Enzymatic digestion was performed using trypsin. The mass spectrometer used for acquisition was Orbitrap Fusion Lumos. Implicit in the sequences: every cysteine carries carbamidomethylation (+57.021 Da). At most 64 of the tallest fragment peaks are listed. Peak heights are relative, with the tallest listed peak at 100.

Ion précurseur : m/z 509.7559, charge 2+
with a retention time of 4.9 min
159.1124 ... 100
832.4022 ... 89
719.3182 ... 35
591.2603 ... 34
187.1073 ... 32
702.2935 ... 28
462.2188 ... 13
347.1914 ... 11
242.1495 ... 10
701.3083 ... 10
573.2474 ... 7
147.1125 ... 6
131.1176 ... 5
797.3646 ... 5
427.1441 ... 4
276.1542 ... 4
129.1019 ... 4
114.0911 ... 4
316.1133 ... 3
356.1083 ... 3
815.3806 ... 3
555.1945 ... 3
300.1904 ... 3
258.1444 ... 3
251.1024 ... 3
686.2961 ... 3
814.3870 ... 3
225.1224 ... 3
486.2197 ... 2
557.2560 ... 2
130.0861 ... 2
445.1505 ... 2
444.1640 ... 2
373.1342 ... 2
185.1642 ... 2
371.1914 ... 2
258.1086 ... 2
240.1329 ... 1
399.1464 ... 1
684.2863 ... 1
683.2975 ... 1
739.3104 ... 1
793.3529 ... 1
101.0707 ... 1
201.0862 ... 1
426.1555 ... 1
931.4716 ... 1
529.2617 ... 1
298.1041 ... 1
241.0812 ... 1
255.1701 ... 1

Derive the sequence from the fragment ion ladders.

For the precursor at m/z 509.7559 in charge state 2+, the neutral mass is 1017.497 Da.

For the y series, read from the C-terminus and start from water plus a proton (19.018):
y1 147.1125: +128.0947 = K
y2 276.1542: +129.0417 = E
y3 347.1914: +71.0372 = A
y4 462.2188: +115.0274 = D
y5 591.2603: +129.0415 = E
y6 719.3182: +128.0579 = Q
y7 832.4022: +113.0840 = L/I
y8 931.4716: +99.0694 = V
Remaining mass between the last y ion and MH+: 87.03 = S

b ions read from the N-terminal end; the starting point is a proton (1.007):
b2 187.1073: +186.1000 = possibly S + V
b3 300.1904: +113.0831 = L/I

SVLQEDAEK matches; calculated mass 1017.498 Da. The steps do not tell L from I, so the letters chosen there are not shown by the ladders.

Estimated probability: 99%
Peak annotations: 101.0707 (Imm-Q), 129.1019 (y1-H2O), 130.0861 (y1-NH3), 147.1125 (y1), 159.1124 (a2), 187.1073 (b2), 201.0862 (internal-AE), 242.1495 (internal-LQ), 258.1086 (internal-QE), 258.1444 (y2-H2O), 276.1542 (y2), 298.1041 (internal-EDA-H2O), 300.1904 (b3), 316.1133 (internal-EDA), 347.1914 (y3), 371.1914 (internal-LQE), 373.1342 (internal-QED), 462.2188 (y4), 486.2197 (internal-LQED), 573.2474 (y5-H2O), 591.2603 (y5), 701.3083 (y6-H2O), 702.2935 (y6-NH3), 719.3182 (y6), 814.3870 (y7-H2O), 815.3806 (y7-NH3), 832.4022 (y7), 931.4716 (y8)